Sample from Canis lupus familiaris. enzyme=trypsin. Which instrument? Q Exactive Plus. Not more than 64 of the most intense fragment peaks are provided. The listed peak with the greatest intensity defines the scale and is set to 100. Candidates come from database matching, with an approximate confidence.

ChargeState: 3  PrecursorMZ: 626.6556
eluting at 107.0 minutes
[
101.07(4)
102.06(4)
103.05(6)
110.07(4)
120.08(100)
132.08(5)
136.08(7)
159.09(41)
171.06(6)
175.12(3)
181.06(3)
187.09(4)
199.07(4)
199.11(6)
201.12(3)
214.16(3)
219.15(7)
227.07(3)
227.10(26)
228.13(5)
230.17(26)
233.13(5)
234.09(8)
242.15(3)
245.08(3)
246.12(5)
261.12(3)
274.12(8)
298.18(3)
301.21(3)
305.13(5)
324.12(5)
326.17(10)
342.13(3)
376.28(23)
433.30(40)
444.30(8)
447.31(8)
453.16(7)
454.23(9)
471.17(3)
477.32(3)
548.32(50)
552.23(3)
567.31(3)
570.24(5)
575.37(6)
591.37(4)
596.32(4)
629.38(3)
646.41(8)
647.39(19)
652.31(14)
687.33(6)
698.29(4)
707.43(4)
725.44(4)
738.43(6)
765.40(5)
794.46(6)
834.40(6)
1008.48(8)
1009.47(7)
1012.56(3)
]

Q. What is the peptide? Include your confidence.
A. EDPEVQISWFVDGK(+229.16) (99%)

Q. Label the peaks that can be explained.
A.
376.28: y1
433.30: y2
548.32: y3
647.39: y4
794.46: y5
245.08: b2
342.13: b3
471.17: b4
570.24: b5
698.29: b6
629.38: y4-H2O
227.07: b2-H2O
324.12: b3-H2O
453.16: b4-H2O
552.23: b5-H2O
102.06: a1
199.11: int(PE-CO)
201.12: int(IS)
214.16: int(QI-CO)
227.10: int(PE)
228.13: int(VQ)
242.15: int(QI)
246.12: int(SW-CO)
274.12: int(SW)
326.17: int(PEV)
454.23: int(PEVQ)
567.31: int(PEVQI)
101.07: imm(Q)
120.08: imm(F)
159.09: imm(W)
230.17: cleaved tag

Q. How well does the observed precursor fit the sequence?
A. The calculated m/z comes out at 626.6543, for an error of +2.1 ppm.